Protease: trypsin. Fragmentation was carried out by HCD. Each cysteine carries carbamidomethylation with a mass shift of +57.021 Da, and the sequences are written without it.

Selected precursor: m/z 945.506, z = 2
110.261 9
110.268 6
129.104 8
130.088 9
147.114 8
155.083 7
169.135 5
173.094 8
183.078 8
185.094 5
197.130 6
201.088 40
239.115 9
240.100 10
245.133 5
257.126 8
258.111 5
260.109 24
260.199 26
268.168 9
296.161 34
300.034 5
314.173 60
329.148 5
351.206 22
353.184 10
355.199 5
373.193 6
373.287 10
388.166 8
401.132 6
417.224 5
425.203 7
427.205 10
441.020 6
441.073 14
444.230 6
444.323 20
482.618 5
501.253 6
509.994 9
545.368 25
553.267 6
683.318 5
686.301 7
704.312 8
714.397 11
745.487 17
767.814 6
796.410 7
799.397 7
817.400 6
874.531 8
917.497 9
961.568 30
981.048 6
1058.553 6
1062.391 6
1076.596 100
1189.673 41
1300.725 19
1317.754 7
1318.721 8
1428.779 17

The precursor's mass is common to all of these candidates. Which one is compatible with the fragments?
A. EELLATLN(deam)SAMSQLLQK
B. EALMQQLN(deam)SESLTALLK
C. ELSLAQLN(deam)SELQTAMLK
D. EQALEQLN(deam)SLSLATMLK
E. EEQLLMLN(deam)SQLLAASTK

Select B (EALMQQLN(deam)SESLTALLK). Matches among the b and y ions: 1 for A, 12 for B, 2 for C, 4 for D and 1 for E.

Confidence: 99%
Fragment matches: 129.104 y_1-H2O, 130.088 y_1-NH3, 147.114 y_1, 173.094 a_2, 183.078 b_2-H2O, 201.088 b_2, 245.133 internal-LM, 257.126 internal-QQ, 260.109 internal-MQ, 260.199 y_2, 296.161 b_3-H2O, 314.173 b_3, 373.193 internal-LMQ, 373.287 y_3, 388.166 internal-MQQ, 427.205 b_4-H2O, 444.230 internal-ALMQ, 444.323 y_4, 501.253 internal-LMQQ, 545.368 y_5, 683.318 b_6-H2O, 714.397 y_13-H2O^2, 745.487 y_7, 796.410 b_7-H2O, 874.531 y_8, 961.568 y_9, 1076.596 y_10, 1189.673 y_11, 1300.725 y_12-NH3, 1317.754 y_12, 1428.779 y_13-NH3